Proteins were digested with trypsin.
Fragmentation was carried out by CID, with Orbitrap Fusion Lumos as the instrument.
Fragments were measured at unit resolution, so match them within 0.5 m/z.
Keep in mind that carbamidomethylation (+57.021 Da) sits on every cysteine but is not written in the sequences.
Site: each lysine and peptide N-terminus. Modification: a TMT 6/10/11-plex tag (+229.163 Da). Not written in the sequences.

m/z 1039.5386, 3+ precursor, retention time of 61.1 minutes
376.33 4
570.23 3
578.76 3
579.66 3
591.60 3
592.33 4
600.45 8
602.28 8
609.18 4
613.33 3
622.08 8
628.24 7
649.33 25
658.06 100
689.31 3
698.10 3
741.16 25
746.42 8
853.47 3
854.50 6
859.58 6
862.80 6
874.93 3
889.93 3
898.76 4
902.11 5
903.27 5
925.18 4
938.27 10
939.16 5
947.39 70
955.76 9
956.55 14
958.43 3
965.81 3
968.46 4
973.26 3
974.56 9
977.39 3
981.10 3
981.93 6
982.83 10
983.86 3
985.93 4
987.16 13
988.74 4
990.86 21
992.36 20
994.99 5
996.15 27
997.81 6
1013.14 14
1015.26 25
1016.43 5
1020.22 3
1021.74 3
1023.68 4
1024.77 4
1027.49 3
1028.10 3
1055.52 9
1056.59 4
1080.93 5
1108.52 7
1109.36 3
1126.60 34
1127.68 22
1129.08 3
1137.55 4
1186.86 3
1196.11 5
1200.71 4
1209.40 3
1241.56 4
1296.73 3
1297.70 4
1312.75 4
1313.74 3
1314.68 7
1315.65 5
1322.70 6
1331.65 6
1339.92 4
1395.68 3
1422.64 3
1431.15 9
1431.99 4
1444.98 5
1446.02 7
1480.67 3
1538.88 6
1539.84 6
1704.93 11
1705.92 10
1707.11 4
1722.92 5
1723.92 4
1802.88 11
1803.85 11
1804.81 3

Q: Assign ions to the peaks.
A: 376.33 y1; 602.28 y3; 658.06 b9(2+); 689.31 y4; 741.16 b11-98(2+); 746.42 y5; 859.58 y6; 902.11 y15(2+); 938.27 b14(2+); 947.39 b15-98(2+); 982.83 b16-98(2+); 987.16 b15-18(2+); 996.15 b15(2+); 1055.52 y8; 1056.59 y8 isotope; 1126.60 y9; 1127.68 y9 isotope; 1196.11 y21-98(2+); 1296.73 b9-18; 1312.75 y11; 1313.74 y11 isotope; 1314.68 b9; 1315.65 b9 isotope; 1538.88 y13; 1539.84 y13 isotope; 1704.93 y15-98; 1705.92 y15-98 isotope; 1802.88 y15; 1803.85 y15 isotope

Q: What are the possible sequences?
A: RLEQTSVRDPS[Phospho]PEADAPVLGSPEK (almost certain)

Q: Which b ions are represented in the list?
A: b9, b14 and b15.

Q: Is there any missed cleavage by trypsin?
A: Cleavage did not occur after R1 and R8; the total is 2.

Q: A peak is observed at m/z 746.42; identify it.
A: m/z 746.42 is due to y5, that is, the last 5 residues (GSPEK), charge 1+.

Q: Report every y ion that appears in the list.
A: y1, y3, y4, y5, y6, y8, y9, y11, y13 and y15.